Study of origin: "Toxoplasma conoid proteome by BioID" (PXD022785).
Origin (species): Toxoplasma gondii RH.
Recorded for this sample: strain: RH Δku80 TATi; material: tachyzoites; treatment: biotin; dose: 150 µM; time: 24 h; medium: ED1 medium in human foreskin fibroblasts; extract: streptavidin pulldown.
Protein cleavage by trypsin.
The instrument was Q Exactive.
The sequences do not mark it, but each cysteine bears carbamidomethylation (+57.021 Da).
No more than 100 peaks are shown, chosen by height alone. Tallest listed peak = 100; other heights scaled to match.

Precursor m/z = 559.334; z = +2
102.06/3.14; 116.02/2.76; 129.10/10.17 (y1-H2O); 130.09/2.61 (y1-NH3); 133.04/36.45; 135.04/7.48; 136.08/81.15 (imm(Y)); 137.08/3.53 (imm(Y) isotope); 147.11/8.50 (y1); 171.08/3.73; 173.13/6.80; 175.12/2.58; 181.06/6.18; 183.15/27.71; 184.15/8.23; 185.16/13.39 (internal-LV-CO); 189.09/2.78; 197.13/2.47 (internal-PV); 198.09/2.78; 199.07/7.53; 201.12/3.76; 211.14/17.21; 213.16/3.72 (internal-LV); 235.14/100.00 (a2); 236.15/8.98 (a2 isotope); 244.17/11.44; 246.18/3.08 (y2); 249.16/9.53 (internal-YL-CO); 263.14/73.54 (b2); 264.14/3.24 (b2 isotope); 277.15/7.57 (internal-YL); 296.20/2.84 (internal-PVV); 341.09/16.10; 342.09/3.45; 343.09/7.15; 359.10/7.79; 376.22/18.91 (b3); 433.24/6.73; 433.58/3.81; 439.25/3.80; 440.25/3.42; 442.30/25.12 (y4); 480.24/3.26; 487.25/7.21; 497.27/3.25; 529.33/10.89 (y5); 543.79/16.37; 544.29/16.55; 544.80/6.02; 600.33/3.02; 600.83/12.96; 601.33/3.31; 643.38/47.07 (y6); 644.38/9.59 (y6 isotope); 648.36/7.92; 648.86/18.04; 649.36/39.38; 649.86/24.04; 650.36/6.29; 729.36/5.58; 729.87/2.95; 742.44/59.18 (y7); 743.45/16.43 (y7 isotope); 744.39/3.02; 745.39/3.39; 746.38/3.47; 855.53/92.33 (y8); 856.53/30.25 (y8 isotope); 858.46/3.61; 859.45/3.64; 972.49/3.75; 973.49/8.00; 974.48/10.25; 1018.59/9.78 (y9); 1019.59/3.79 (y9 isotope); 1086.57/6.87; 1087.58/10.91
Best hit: VYLVNSPVVK (99%)
PTMs: none | Elemental formula: C53H88N12O14 | Theoretical neutral mass: 1116.6543 Da | Share of listed intensity explained: 60% | Backbone bonds with an ion: 8 of 9 | Precursor neutral mass: 1116.653 Da